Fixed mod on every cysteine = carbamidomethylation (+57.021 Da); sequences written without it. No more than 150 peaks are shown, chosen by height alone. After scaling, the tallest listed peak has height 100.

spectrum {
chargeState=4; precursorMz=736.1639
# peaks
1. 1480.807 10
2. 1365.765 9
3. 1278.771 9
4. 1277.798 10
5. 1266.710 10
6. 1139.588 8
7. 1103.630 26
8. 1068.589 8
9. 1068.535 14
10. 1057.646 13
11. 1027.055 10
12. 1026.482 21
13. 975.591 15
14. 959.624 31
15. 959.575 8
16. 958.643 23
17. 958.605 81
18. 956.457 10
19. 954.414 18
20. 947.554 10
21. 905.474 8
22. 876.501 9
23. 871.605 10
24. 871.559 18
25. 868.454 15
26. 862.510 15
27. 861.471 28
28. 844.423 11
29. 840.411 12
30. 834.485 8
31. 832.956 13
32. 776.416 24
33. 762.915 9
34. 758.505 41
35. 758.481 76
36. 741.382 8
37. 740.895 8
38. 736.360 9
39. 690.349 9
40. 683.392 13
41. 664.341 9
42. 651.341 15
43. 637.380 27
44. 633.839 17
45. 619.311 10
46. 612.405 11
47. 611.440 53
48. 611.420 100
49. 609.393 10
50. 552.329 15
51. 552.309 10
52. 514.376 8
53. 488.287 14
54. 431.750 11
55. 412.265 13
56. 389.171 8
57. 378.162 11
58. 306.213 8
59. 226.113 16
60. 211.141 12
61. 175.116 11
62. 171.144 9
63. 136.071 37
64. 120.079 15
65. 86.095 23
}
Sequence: VVGRPQPQLQYVDALGYVSLFPLLLR, probability 0.99
Calculated monoisotopic mass: 2940.6589 Da
Explained intensity: 53%
Bonds covered: 17 of 25
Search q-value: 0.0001
Precursor neutral mass: 2940.626 Da
Fragment ions: 175.116 [y1], 514.376 [y4], 611.420 [y5], 306.213 [y5²⁺], 758.481 [y6], 871.559 [y7], 958.605 [y8], 412.265 [b4], 637.380 [b6], 431.750 [b8²⁺], 975.591 [b9], 488.287 [b9²⁺], 1103.630 [b10], 552.329 [b10²⁺], 1266.710 [b11], 633.839 [b11²⁺], 1365.765 [b12], 683.392 [b12²⁺], 1480.807 [b13], 740.895 [b13²⁺], 776.416 [b14²⁺], 832.956 [b15²⁺], 861.471 [b16²⁺], 1027.055 [b19-H2O²⁺], 378.162 [int YVD], 86.095 [imm(L/I)], 120.079 [imm(F)]

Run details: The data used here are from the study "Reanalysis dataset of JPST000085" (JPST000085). The material is from Homo sapiens. Recorded for this sample: strain: 585A1 induced pluripotent stem cell line; material: cells. Enzyme used for proteolysis: trypsin. MS instrument: TripleTOF 5600.